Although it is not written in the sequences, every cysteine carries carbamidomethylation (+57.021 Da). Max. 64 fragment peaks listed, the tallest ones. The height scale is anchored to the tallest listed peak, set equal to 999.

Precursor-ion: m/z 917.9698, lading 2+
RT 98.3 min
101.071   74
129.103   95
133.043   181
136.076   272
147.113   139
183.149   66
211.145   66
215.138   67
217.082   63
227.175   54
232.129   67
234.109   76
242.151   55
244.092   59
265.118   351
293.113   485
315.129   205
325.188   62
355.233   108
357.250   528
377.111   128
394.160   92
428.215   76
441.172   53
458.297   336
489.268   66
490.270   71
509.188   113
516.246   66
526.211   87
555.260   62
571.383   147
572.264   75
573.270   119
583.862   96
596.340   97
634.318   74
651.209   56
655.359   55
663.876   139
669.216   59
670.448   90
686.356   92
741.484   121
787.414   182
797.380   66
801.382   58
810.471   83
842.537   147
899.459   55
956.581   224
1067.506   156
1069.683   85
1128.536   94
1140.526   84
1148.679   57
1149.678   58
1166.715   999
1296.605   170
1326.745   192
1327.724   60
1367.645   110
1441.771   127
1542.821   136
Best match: YETDCPLNTAVITPLK - near certain
Mods: only the fixed ones; Monoisotopic mass: 1833.9183 Da; Precursor error: +3.7 ppm; Intensity explained: 67%; Bond coverage: 12 of 15; Neutral mass: 1833.925 Da; Order taken from the database: Y1-E2, P6-L7, P14-L15
Fragment annotation: 147.11 = y1 +K; 357.25 = y3 +PL; 458.30 = y4 +T; 571.38 = y5 +I; 670.45 = y6 +V; 741.48 = y7 +A; 842.54 = y8 +T; 956.58 = y9 +N; 1166.72 = y11 +PL; 583.86 = y11(2+); 1326.75 = y12 +C; 663.88 = y12(2+); 1441.77 = y13 +D; 1542.82 = y14 +T; 293.11 = b2 +YE; 394.16 = b3 +T; 509.19 = b4 +D; 669.22 = b5 +C; 129.10 = y1-H2O; 1149.68 = y11-NH3; 655.36 = y12-NH3(2+); 651.21 = b5-H2O; 265.12 = a2; 183.15 = internal-PL-CO; 211.15 = internal-PL; 215.14 = internal-IT; 217.08 = internal-TD; 325.19 = internal-PLN; 377.11 = internal-TDC; 596.34 = internal-PLNTAV; 133.04 = Imm-C(cam); 136.08 = Imm-Y

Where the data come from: Digestion protease: trypsin. Which fragmentation method? HCD.